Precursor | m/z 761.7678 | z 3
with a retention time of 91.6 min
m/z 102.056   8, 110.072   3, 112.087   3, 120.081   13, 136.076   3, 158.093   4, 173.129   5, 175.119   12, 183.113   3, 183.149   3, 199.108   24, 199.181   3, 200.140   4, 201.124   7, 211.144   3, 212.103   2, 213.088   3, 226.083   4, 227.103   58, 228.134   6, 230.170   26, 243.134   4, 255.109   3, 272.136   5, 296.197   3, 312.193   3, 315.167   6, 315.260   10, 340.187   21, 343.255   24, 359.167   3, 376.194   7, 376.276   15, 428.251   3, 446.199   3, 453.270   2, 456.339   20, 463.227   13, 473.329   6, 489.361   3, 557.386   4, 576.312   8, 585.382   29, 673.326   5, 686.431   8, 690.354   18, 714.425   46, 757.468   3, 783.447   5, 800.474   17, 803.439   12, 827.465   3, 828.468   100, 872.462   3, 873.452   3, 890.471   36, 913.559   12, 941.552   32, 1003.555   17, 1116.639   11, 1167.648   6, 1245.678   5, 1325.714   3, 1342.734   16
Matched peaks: y1 +R (175.12), y3 +SN (376.19), y4 +S (463.23), y5 +L (576.31), y6 +N (690.35), y7 +L (803.44), y8 +S (890.47), y9 +L (1003.56), y10 +L (1116.64), y11 +E (1245.68), y12 +P (1342.73), b1 +(+229.16)-I (343.26), b2 +I (456.34), b3 +E (585.38), b4 +E (714.43), b5 +N (828.47), b6 +I (941.55), b8 +PE (1167.65), y1-NH3 (158.09), y2-NH3 (272.14), y3-NH3 (359.17), y4-NH3 (446.20), y6-NH3 (673.33), y8-H2O (872.46), y8-NH3 (873.45), y12-NH3 (1325.71), a1 (315.26), a3 (557.39), a4 (686.43), a5 (800.47), a6 (913.56), int. LS-CO (173.13), int. LS-H2O (183.11), int. IP-CO (183.15), int. PE-CO (199.11), int. NI-CO (200.14), int. LS (201.12), int. IP (211.14), int. PE (227.10), int. NI (228.13), int. IE (243.13), int. SLN (315.17), int. IPE (340.19), int. LSLN (428.25), int. IPEL (453.27), imm(E) (102.06), imm(R-NH3) (112.09), intact tag (230.17)
Match: (+229.16)-IIEENIPELLSLNLSSNR (confidence 99%)
Modifications: a TMT 6/10/11-plex tag on the N-terminus; Molecular formula: C97[13C]4H172N25[15N]O33; Theoretical neutral mass: 2282.2685 Da; Precursor error: +5.7 ppm; Share of listed intensity explained: 90%; Protein: Nuclear RNA export factor 1 (Nxf1, Q99JX7); Taxon: Mus musculus; Observed mass: 2282.282 Da; Order not fixed by the main ion series: S16-N17

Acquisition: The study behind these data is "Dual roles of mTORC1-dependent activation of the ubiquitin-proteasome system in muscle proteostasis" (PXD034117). The sample material stems from Mus musculus. Sample conditions: material: skeletal muscle. The peptides come from proteins digested with trypsin. The mass spectrometer was Q Exactive HF.